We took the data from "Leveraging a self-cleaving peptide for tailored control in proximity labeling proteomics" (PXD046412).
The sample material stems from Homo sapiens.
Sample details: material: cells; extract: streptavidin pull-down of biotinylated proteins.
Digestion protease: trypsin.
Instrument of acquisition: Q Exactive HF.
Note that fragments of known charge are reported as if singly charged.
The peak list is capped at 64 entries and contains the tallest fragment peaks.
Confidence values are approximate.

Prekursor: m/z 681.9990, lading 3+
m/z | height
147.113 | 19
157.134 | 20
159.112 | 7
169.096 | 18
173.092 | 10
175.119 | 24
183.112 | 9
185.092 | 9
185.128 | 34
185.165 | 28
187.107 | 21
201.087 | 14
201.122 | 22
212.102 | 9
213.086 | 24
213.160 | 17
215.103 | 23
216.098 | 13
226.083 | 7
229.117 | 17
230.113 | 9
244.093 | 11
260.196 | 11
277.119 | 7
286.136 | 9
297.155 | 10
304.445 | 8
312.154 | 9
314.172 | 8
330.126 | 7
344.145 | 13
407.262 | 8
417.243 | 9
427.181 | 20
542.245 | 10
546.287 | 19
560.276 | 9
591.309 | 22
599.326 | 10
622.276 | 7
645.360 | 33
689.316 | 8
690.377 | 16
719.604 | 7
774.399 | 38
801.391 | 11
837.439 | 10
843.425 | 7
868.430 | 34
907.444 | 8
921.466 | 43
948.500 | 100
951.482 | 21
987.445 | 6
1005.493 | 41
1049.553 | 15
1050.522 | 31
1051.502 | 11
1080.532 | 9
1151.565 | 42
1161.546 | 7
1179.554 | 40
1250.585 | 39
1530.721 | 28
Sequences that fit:
1) VDIDAPDVDVHGPDW[Oxidation]HLK (confidence 40%)
Neutral mass: 2042.975 Da
Labelled peaks: 1005.493 = y8, 868.430 = y7, 1530.721 = y13, 215.103 = b2, 187.107 = a2, 147.113 = y1, 260.196 = y2, 801.391 = y14²⁺, 599.326 = y4